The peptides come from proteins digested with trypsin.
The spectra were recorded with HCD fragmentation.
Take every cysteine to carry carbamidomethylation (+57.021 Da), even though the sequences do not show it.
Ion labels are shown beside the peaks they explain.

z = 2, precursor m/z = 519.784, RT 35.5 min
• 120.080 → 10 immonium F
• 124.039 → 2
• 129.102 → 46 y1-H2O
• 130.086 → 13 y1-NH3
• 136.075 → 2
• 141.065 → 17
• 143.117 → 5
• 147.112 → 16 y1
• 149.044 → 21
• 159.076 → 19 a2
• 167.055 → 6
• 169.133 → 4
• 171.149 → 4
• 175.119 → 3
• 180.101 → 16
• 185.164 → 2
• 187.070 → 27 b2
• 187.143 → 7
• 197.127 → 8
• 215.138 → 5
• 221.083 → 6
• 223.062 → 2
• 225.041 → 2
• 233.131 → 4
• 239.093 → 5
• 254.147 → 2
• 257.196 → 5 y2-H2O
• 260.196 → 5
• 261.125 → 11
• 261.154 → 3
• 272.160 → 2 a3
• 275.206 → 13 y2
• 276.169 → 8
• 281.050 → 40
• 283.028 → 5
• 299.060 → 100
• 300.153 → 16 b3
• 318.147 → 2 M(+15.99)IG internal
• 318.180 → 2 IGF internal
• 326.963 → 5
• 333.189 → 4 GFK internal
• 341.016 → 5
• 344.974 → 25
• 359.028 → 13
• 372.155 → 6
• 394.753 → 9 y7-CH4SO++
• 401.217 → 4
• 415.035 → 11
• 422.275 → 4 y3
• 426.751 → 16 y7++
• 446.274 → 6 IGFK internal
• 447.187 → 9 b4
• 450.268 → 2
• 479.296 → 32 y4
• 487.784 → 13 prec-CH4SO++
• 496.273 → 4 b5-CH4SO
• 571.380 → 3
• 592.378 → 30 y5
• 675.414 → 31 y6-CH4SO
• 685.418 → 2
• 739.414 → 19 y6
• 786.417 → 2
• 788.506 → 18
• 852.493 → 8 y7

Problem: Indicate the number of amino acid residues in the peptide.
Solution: It contains 9 residues.

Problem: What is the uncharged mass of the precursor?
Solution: From (m/z − 1.00728) × 2 we get 1037.553 Da.

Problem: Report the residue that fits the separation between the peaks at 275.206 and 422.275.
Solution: For a gap of 147.069, the match is phenylalanine (F), with residue mass 147.068.

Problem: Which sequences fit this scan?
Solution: GELM(+15.99)IGFKK
Estimated probability: 0.99

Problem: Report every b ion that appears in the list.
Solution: b2, b3 and b4.

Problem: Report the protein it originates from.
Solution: Testis-expressed protein 9 (TEX9, Q8N6V9), residues 346 to 354.